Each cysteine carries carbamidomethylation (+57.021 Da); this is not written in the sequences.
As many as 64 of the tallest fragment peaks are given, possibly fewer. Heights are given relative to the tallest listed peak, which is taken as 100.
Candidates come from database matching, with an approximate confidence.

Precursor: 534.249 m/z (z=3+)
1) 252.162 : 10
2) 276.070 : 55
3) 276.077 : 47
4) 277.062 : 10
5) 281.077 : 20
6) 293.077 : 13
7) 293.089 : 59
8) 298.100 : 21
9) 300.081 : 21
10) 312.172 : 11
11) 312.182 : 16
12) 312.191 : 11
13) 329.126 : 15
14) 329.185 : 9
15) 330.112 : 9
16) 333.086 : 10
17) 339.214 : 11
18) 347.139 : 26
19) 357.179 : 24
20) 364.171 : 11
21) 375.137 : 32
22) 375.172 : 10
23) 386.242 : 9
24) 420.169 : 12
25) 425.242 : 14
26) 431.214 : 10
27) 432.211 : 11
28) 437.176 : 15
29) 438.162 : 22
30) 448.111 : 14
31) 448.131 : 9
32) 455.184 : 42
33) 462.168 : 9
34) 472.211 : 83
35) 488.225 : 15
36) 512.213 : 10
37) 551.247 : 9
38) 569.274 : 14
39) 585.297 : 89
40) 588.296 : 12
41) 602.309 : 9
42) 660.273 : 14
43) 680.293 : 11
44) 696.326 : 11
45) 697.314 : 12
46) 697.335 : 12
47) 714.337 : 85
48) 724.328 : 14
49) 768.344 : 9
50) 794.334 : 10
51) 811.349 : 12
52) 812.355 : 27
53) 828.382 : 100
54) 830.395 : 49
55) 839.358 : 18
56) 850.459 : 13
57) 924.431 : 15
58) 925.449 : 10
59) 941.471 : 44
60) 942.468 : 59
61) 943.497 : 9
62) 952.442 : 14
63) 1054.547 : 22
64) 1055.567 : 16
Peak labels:
312.18 y2
472.21 y3
585.30 y4
714.34 y5
828.38 y6
941.47 y7
1054.55 y8
333.09 b3
448.11 b4
660.27 b6
455.18 y3-NH3
696.33 y5-H2O
697.31 y5-NH3
811.35 y6-NH3
924.43 y7-NH3
357.18 internal INE
375.14 internal CDV
Leading candidate: GDCDVIINELCHR
Posterior probability: 99%
Competing matches: none found
Mods: only the fixed ones | Molecular formula: C64H105N21O23S2 | Backbone bonds with an ion: 9 of 12 | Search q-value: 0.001 | Protein match: NAD-dependent protein deacetylase sirtuin-1 (SIRT1, Q96EB6) | Position in protein: 480-492 | Organism: Homo sapiens | Termini: one end was not made by the enzyme | Order taken from the database: G1-C3, H12-R13

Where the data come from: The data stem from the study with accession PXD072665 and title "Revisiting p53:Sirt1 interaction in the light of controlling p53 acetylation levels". Organism(s): Homo sapiens. Sample details: material: recombinant Sirt1; treatment: DSBU cross-linking; extract: AspN and trypsin digest. Digested with trypsin.